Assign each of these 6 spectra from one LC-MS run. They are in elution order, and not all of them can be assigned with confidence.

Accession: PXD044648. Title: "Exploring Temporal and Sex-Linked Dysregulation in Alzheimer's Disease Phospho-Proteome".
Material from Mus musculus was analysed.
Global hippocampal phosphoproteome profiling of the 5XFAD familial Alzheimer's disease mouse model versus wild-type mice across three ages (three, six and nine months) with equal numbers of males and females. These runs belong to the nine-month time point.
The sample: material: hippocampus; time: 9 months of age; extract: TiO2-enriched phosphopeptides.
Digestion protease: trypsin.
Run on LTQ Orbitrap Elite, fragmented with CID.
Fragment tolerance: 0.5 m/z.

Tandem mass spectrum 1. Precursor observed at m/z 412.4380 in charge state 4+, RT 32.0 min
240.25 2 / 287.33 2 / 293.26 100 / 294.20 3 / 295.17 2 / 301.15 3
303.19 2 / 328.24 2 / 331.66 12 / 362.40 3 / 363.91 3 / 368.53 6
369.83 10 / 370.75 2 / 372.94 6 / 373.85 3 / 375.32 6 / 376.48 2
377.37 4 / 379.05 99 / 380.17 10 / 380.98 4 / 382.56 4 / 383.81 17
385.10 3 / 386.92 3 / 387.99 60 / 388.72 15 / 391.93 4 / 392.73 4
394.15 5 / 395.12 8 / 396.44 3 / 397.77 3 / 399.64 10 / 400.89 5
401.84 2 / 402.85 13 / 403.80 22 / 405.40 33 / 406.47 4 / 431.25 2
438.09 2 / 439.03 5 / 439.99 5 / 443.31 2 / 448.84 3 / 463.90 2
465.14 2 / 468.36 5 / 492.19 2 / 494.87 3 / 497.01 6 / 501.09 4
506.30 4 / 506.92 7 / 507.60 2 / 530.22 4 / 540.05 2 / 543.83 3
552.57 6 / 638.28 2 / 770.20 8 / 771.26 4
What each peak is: no ion series assigned
Call: no peptide assigned

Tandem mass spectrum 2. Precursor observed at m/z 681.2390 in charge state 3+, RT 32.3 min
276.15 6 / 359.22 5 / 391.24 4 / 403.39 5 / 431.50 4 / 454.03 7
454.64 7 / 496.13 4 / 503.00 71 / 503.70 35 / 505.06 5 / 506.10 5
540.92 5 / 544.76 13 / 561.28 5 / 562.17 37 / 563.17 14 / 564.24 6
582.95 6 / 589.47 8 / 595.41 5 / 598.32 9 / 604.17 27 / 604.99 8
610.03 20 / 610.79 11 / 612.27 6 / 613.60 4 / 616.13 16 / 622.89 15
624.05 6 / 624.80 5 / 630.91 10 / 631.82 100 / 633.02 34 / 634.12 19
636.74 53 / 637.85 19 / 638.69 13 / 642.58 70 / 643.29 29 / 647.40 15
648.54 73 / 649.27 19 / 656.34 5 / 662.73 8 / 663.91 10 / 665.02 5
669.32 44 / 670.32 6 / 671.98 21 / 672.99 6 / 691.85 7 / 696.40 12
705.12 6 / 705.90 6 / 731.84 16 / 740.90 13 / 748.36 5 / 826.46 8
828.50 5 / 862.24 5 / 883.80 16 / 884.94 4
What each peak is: 276.15 y2, 391.24 y3, 562.17 y5, 563.17 y5 isotope, 612.27 b5-H2O, 648.54 parent-H3PO4+++, 656.34 b12-H3PO4++, 691.85 b13-H3PO4++, 696.40 b12-H2O++, 731.84 b13-H2O++, 740.90 b13++, 748.36 y7, 826.46 b15++, 862.24 y9
Call: EEENKS(+79.97)SS(+79.97)EGGDAGNDTR (confidence 0.40); or EEENKS(+79.97)S(+79.97)SEGGDAGNDTR (confidence 0.30); or EEENKSS(+79.97)S(+79.97)EGGDAGNDTR (confidence 0.25)
Localization is not certain.

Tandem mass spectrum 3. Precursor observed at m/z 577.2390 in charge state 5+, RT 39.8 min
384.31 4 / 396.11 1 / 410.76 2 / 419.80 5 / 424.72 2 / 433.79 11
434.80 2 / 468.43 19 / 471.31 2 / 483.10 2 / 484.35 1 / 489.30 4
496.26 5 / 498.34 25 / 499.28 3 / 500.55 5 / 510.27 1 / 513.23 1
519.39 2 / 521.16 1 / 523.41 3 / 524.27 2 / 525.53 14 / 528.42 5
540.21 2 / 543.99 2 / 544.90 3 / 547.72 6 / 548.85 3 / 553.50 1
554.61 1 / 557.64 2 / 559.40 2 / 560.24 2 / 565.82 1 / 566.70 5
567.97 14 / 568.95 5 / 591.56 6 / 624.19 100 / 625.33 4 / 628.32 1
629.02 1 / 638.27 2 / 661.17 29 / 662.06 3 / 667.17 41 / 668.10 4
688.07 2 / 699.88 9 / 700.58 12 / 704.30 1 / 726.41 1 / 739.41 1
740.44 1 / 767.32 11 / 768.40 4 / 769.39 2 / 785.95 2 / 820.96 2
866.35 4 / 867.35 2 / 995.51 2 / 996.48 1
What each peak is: no ion series assigned
Call: no reliable match

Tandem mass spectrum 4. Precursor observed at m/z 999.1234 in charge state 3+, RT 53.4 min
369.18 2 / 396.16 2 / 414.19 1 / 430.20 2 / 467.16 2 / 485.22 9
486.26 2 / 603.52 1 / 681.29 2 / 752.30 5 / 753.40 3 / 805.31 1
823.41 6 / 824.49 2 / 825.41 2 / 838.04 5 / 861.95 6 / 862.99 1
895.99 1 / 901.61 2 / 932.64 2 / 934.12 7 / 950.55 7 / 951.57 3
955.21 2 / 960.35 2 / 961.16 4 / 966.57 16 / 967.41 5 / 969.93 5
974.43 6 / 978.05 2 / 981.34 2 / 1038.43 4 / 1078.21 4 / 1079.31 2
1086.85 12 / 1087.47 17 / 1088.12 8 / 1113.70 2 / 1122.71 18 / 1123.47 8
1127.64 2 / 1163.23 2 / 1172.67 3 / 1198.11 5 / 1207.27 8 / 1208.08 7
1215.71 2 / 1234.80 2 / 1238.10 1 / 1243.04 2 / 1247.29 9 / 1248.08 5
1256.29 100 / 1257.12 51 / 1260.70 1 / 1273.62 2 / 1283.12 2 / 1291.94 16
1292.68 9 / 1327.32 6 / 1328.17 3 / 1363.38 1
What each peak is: 396.16 b5-H2O, 467.16 b6-H2O, 485.22 b6, 486.26 b6 isotope, 752.30 b9, 823.41 b10, 824.49 b10 isotope, 861.95 y16++, 1087.47 y21++, 1122.71 y22++, 1127.64 b14-H2O, 1207.27 y25-H3PO4++ or y24++, 1234.80 b27-H3PO4++, 1247.29 y25-H2O++, 1256.29 y25++, 1273.62 b15, 1291.94 y26++, 1327.32 y27++
Call: AEAAAAPAVAPGPAQPGHVS(+79.97)PTPATTS(+79.97)PGEK (confidence 0.65); or AEAAAAPAVAPGPAQPGHVS(+79.97)PTPAT(+79.97)TSPGEK (confidence 0.10); or AEAAAAPAVAPGPAQPGHVS(+79.97)PTPATT(+79.97)SPGEK (confidence 0.10); or AEAAAAPAVAPGPAQPGHVSPT(+79.97)PATTS(+79.97)PGEK (confidence 0.05)
Localization is not certain.

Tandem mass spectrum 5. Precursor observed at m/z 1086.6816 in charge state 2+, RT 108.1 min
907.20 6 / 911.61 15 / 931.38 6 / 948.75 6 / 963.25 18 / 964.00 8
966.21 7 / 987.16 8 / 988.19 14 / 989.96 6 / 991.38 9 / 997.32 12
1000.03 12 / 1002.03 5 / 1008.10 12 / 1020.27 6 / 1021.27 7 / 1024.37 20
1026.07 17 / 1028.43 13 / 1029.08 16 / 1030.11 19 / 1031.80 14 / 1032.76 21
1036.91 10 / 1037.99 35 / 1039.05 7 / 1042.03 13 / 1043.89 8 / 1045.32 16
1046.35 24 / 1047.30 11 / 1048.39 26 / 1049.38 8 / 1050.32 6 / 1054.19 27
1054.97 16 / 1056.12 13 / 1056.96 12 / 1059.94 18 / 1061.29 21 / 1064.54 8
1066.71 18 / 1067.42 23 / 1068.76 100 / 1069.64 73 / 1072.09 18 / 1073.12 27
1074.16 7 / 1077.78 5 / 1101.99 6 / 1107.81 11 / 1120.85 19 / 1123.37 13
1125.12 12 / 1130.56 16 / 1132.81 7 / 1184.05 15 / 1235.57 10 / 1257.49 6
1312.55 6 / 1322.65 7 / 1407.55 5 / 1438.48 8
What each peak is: no ion series assigned
Call: unidentified

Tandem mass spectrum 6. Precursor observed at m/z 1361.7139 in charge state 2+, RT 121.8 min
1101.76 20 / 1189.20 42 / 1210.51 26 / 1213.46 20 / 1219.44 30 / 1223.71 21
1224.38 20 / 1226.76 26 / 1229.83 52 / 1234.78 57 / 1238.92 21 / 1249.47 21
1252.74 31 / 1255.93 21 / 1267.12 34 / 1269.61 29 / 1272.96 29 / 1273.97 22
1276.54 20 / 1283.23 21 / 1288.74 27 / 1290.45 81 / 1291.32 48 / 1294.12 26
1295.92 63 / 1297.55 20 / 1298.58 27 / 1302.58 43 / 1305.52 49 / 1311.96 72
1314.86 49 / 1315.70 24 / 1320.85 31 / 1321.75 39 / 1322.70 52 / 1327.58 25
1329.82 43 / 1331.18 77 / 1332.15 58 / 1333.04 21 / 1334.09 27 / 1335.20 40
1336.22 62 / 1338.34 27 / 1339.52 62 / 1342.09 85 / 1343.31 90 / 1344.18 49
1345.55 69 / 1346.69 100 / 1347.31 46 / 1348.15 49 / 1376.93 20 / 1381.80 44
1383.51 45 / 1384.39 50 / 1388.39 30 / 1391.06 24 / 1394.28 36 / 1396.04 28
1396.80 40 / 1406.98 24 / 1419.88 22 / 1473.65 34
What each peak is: no ion series assigned
Call: unassigned